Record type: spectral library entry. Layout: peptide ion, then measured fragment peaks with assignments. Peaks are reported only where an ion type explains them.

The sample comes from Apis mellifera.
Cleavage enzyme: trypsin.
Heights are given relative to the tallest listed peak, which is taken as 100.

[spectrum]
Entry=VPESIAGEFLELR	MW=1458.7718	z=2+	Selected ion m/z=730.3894
70.066   43 (imm(P))
72.082   22 (imm(V))
112.085   16 (imm(R-NH3))
169.135   29 (a2)
175.120   16 (y1)
197.126   22 (b2)
201.128   4 (internal SI)
227.100   48 (internal PE)
243.129   8 (internal LE)
288.202   23 (y2)
289.201   5 (y2 13C)
296.125   33 (internal PES-H2O)
314.137   50 (internal PES)
315.145   5 (internal PES 13C)
326.171   15 (b3)
399.235   21 (y3-H2O)
413.207   8 (b4)
427.220   25 (internal PESI)
447.226   7 (internal GEFL)
508.273   17 (b5-H2O)
530.319   18 (y4)
671.842   5 (y12-H2O^2)
672.343   11 (y12-NH3^2)
677.409   10 (y5)
680.860   56 (y12^2)
681.351   33 (y12^2 13C)
721.366   11 (prec-H2O^2)
789.427   5 (y6-NH3)
806.423   12 (y6)
863.465   52 (y7)
934.489   100 (y8)
1047.589   25 (y9)
1134.610   46 (y10)
1135.629   26 (y10 13C)
1245.653   7 (y11-H2O)
1263.675   20 (y11)
Conf.: very strong

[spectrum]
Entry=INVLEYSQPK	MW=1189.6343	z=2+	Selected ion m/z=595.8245
70.063   2 (imm(P))
72.083   9 (imm(V))
86.099   100 (imm(L/I))
87.053   2 (imm(N))
129.100   6 (y1-H2O)
130.085   4 (y1-NH3)
136.076   7 (imm(Y))
147.115   7 (y1)
185.165   8 (internal VL-CO)
200.137   4 (a2)
211.105   14 (b2-NH3)
213.163   7 (internal VL)
216.094   9 (internal SQ)
226.152   13 (y2-H2O)
228.136   69 (b2)
243.133   12 (internal LE)
244.164   44 (y2)
251.108   4 (internal YS)
265.118   8 (internal EY-CO)
293.115   6 (internal EY)
310.172   8 (b3-NH3)
327.206   23 (b3)
354.212   7 (y3-H2O)
355.200   13 (y3-NH3)
361.150   4 (internal YSQ-H2O)
372.222   12 (y3)
379.164   7 (internal YSQ)
406.200   7 (internal LEY)
456.243   3 (internal NVLE)
459.258   9 (y4)
493.232   6 (internal LEYS)
604.306   3 (y5-H2O)
622.313   15 (y5)
733.359   7 (y6-H2O)
734.349   2 (y6-NH3)
751.366   14 (y6)
864.445   25 (y7)
946.518   2 (y8-NH3)
963.512   18 (y8)
1077.566   4 (y9)
1078.570   5 (y9 13C)
Conf.: very strong

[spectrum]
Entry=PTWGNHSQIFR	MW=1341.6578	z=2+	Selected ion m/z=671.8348
70.067   100 (imm(P))
74.061   11 (imm(T))
86.099   12 (imm(L/I))
110.074   23 (imm(H))
120.081   7 (imm(F))
159.091   71 (imm(W))
171.114   30 (a2)
175.121   35 (y1)
181.100   14 (b2-H2O)
199.109   30 (b2)
260.136   21 (internal TW-CO)
270.125   11 (internal TW-H2O)
288.131   24 (internal TW)
322.185   24 (y2)
367.181   17 (b3-H2O)
385.189   11 (b3)
394.221   16 (y6^2)
396.165   6 (internal GNHS)
435.271   14 (y3)
442.224   6 (b4)
451.248   6 (y7^2)
471.239   27 (y8-NH3^2)
479.742   24 (y8^2)
511.229   7 (b9^2)
539.240   6 (b5-NH3)
556.249   15 (b5)
563.328   10 (y4)
563.787   19 (y9-H2O^2)
564.271   35 (y9-NH3^2)
572.784   68 (y9^2)
614.304   21 (y10-H2O^2)
623.312   25 (y10^2)
632.327   7 (y5-H2O)
633.315   10 (y5-NH3)
650.364   85 (y5)
662.834   8 (prec-H2O^2)
663.333   23 (prec-NH3^2)
693.304   8 (b6)
770.406   6 (y6-NH3)
787.422   52 (y6)
884.426   8 (y7-NH3)
901.472   26 (y7)
908.376   6 (b8)
958.485   65 (y8)
1127.533   6 (y9-NH3)
1144.560   46 (y9)
1245.629   19 (y10)
Conf.: very strong

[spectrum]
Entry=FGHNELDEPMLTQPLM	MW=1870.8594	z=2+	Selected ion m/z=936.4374
70.066   26 (imm(P))
86.096   11 (imm(L/I))
101.070   4 (imm(Q))
120.081   8 (imm(F))
150.056   8 (y1)
263.145   30 (y2)
327.168   8 (internal TQP)
360.193   100 (y3)
470.236   4 (y4-H2O)
567.245   6 (b5-H2O)
585.241   17 (b5)
692.808   11 (b12^2)
698.323   13 (b6)
756.821   6 (b13^2)
796.313   6 (b7-NH3)
813.343   8 (b7)
816.410   10 (y7-NH3)
924.390   9 (b8-H2O)
925.346   10 (b8-NH3)
942.387   19 (b8)
1170.505   20 (b10)
1171.492   16 (b10 13C)
1265.584   11 (b11-H2O)
1266.501   4 (b11-NH3)
1283.587   5 (b11)
1384.632   4 (b12)
Conf.: very strong

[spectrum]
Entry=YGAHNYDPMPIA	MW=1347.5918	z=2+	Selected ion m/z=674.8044
70.066   71 (imm(P))
71.068   2 (imm(P) 13C)
86.096   7 (imm(L/I))
104.053   8 (imm(M))
110.071   7 (imm(H))
136.076   7 (imm(Y))
183.151   100 (internal PI-CO)
184.159   7 (internal PI-CO 13C)
203.140   10 (y2)
209.098   3 (internal AH)
211.146   51 (internal PI)
221.091   2 (b2)
252.109   4 (internal HN)
278.118   2 (internal NY)
300.192   51 (y3)
402.167   1 (b7-H2O^2)
411.161   6 (b7^2)
411.669   1 (b7^2 13C)
429.187   13 (b4)
439.230   3 (internal PMPI)
441.176   2 (internal DPMP)
459.694   4 (b8^2)
515.238   4 (a5)
525.205   3 (b9^2)
526.202   3 (b5-NH3)
527.212   1 (b5-NH3 13C)
530.205   7 (internal HNYD)
543.235   12 (b5)
544.247   2 (b5 13C)
573.732   2 (b10^2)
678.302   3 (a6)
689.270   2 (b6-NH3)
706.292   14 (b6)
803.314   8 (b7-H2O)
804.285   6 (b7-NH3)
821.321   34 (b7)
890.376   2 (a8)
901.351   3 (b8-NH3)
918.372   7 (b8)
1021.416   5 (a9)
1031.424   3 (b9-H2O)
1032.405   5 (b9-NH3)
1049.414   38 (b9)
Conf.: very strong